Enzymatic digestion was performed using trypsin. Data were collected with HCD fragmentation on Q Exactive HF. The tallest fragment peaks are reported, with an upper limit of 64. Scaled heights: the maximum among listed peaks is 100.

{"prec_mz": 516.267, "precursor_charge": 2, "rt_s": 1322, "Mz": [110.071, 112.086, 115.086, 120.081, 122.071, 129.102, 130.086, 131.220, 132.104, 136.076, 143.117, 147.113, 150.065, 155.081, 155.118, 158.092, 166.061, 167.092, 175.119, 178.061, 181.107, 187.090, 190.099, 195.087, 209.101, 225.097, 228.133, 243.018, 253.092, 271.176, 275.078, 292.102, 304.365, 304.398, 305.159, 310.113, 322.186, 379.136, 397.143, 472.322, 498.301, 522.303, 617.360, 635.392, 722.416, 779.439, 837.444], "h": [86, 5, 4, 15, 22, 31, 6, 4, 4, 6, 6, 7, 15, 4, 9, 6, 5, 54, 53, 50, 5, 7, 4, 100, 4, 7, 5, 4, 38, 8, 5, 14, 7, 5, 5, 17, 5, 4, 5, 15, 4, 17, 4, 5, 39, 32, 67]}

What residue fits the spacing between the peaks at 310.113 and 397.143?
The two peaks differ by 87.030; this matches serine (S), residue mass 87.032.

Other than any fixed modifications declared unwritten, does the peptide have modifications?
No, none.

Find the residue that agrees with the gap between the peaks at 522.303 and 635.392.
The distance between the peaks is 113.089, which fits the residue mass of leucine or isoleucine (L/I), 113.084.

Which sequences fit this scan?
{"GHDSITVFR": "99%"}

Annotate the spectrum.
175.119 → y1+
322.186 → y2+
522.303 → y4+
635.392 → y5+
722.416 → y6+
837.444 → y7+
195.087 → b2+
310.113 → b3+
397.143 → b4+
158.092 → y1-NH3+
305.159 → y2-NH3+
292.102 → b3-H2O+
379.136 → b4-H2O+
167.092 → a2+
225.097 → internal HD-CO
253.092 → internal HD
110.071 → Imm-H
112.086 → Imm-R-NH3
120.081 → Imm-F